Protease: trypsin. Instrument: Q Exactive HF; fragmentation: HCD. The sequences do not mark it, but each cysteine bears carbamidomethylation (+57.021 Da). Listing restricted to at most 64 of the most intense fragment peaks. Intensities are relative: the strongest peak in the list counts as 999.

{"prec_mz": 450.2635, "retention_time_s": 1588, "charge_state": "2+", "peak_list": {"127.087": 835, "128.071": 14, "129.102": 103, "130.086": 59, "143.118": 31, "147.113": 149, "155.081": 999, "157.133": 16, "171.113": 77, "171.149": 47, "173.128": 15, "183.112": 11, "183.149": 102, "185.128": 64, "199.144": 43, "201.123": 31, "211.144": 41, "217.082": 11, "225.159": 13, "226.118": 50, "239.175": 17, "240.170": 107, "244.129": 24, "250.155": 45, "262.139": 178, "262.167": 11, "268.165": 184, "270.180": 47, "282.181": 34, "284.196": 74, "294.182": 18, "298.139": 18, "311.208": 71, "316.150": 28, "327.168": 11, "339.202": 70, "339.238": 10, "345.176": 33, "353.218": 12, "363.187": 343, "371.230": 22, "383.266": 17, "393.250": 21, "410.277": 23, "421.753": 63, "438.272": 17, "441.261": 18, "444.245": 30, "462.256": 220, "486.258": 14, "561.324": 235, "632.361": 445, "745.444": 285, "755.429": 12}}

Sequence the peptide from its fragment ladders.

The precursor at m/z 450.2635 with charge 2+ has a neutral mass of 898.512 Da.

The y ions, taken from the C-terminus, build up from water plus a proton (19.018):
y1 147.113: +128.095 = K
y2 262.139: +115.026 = D
y3 363.187: +101.048 = T
y4 462.256: +99.069 = V
y5 561.324: +99.068 = V
y6 632.361: +71.037 = A
y7 745.444: +113.083 = L/I
From the final y ion to the full peptide (MH+): 154.08 = a gap consistent with G + P

b series, N-terminal residue first, counted from a proton (1.007):
b2 155.081: +154.074 = a gap consistent with G + P
b3 268.165: +113.084 = L/I
b4 339.202: +71.037 = A
b5 438.272: +99.070 = V

That gives [gap 154.074]LAVVTDK; these steps do not settle the rest. Read L as L or I.

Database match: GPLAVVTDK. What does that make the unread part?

- GP: calculated 154.074, observed 154.074
Calculated mass 898.512 Da; observed 898.512 Da.

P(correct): 99%
Fragment matches: 147.113: y1 | 262.139: y2 | 363.187: y3 | 462.256: y4 | 561.324: y5 | 632.361: y6 | 745.444: y7 | 421.753: y8++ | 155.081: b2 | 268.165: b3 | 339.202: b4 | 438.272: b5 | 129.102: y1-H2O | 130.086: y1-NH3 | 244.129: y2-H2O | 345.176: y3-H2O | 444.245: y4-H2O | 250.155: b3-H2O | 127.087: a2 | 240.170: a3 | 311.208: a4 | 410.277: a5 | 441.261: precursor-H2O++ | 143.118: int. AV-CO | 157.133: int. LA-CO | 171.113: int. AV | 171.149: int. VV-CO | 173.128: int. VT-CO | 183.112: int. VT-H2O | 183.149: int. PL-CO | 185.128: int. LA | 199.144: int. VV | 201.123: int. VT | 211.144: int. PL | 217.082: int. TD | 270.180: int. AVV | 282.181: int. PLA | 284.196: int. LAV | 298.139: int. VTD-H2O | 316.150: int. VTD | 371.230: int. AVVT | 383.266: int. LAVV